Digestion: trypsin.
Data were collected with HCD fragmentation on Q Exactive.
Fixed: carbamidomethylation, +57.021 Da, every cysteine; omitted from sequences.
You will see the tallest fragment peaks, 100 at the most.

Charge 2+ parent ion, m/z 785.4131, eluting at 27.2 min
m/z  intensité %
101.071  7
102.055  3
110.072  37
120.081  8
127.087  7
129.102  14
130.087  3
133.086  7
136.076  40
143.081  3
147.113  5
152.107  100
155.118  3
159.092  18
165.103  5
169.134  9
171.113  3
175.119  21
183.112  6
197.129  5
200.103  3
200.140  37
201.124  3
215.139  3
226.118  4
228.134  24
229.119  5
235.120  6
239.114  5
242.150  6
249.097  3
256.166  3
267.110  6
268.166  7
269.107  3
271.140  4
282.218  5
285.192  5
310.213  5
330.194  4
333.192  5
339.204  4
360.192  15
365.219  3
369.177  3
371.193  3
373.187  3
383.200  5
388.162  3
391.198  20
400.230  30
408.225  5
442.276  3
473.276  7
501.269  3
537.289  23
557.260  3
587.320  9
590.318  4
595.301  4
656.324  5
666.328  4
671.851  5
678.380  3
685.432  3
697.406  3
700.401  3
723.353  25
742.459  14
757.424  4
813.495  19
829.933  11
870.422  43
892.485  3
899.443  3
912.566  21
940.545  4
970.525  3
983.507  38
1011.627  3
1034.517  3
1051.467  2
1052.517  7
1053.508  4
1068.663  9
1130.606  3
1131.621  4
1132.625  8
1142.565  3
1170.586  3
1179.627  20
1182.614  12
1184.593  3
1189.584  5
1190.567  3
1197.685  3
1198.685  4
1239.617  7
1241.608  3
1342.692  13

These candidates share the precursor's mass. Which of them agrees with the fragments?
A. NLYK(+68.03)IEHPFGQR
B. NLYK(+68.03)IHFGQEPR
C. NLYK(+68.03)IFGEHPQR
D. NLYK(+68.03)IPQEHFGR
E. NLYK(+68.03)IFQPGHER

C.

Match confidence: very high, 99%
Ions assigned: 101.071 immonium Q, 102.055 immonium E, 110.072 immonium H, 120.081 immonium F, 136.076 immonium Y, 175.119 y1, 200.140 a2, 226.118 int PQ, 228.134 b2, 235.120 int HP, 239.114 int EH-CO, 249.097 int EH-H2O, 267.110 int EH, 282.218 int K(+68.03)I-CO, 310.213 int K(+68.03)I, 360.192 int YK(+68.03), 373.187 b3-H2O, 383.200 y3-NH3, 391.198 b3, 400.230 y3, 473.276 int LYK(+68.03), 537.289 y4, 587.320 b4, 590.318 y9++, 666.328 y5, 671.851 y10++, 700.401 b5, 723.353 y6, 870.422 y7, 983.507 y8, 1170.586 b9, 1179.627 y9, 1342.692 y10